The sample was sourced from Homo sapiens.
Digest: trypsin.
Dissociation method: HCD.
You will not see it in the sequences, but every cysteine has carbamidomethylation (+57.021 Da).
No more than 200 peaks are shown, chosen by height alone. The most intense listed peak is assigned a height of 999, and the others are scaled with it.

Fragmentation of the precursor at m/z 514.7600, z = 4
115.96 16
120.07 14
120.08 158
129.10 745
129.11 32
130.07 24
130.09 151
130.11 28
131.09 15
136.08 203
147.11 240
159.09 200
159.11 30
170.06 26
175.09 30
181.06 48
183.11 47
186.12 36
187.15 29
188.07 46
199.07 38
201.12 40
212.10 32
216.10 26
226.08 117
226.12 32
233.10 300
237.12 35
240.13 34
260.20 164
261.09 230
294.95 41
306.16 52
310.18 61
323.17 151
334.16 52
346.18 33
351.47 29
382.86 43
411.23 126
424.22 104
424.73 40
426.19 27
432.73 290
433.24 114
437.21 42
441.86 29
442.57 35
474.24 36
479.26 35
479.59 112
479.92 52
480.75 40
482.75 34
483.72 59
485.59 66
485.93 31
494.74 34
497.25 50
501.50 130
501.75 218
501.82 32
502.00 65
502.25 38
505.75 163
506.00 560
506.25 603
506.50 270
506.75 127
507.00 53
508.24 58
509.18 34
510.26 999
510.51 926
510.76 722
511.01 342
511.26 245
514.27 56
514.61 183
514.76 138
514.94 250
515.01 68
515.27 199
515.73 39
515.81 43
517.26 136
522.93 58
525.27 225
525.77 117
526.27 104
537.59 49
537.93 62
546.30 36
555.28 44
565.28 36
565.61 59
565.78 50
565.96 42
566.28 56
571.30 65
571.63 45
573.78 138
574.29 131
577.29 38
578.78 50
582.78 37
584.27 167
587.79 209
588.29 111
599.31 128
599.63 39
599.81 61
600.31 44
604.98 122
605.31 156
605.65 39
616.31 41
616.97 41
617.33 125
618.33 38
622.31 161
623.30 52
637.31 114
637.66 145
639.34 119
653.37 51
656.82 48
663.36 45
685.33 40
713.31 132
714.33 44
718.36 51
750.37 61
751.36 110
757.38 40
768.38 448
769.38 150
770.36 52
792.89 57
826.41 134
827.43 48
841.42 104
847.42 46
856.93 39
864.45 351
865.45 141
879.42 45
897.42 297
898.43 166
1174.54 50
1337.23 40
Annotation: 147.11 y1+, 310.18 y2+, 411.23 y3+, 525.27 y4+, 653.37 y5+, 864.45 y7+, 432.73 y7++, 599.31 y9++, 663.36 y10++, 442.57 y10+++, 485.59 y11+++, 571.30 y13+++, 604.98 y14+++, 237.12 b4++, 637.31 b15+++, 129.10 y1-H2O+, 130.09 y1-NH3+, 508.24 y4-NH3+, 750.37 y6-NH3+, 847.42 y7-NH3+, 424.22 y7-NH3++, 517.26 y8-NH3++, 226.08 b2-H2O+, 584.27 b5-H2O+, 713.31 b6-H2O+, 841.42 b7-H2O+, 494.74 b8-H2O++, 1174.54 b9-H2O+, 587.79 b9-H2O++, 757.38 b12-H2O++, 216.10 a2+, 510.26 prec-H2O++++, 510.51 prec-NH3++++, 514.76 prec++++, 212.10 internal PN, 306.16 internal FW-CO, 334.16 internal FW, 718.36 internal PNKNTY, 120.08 immonium F, 136.08 immonium Y, 159.09 immonium W, 131.09 y1-NH3+ isotope, 433.24 y7++ isotope, 485.93 y11+++ isotope, 510.76 prec-NH3++++ isotope, 511.01 prec-NH3++++ 2nd isotope, 511.26 prec-NH3++++ 3rd isotope, 515.01 prec++++ isotope, 526.27 y4+ isotope, 571.63 y13+++ isotope, 588.29 b9-H2O++ isotope, 605.31 y14+++ isotope
First choice: ENTKEEKFWPNKNTYK
Conf.: near certain, 99%
Also possible: none
Molecular formula: C93H138N24O29
Precursor mass error: +2.3 ppm
Matched intensity: 50%
Organism: Homo sapiens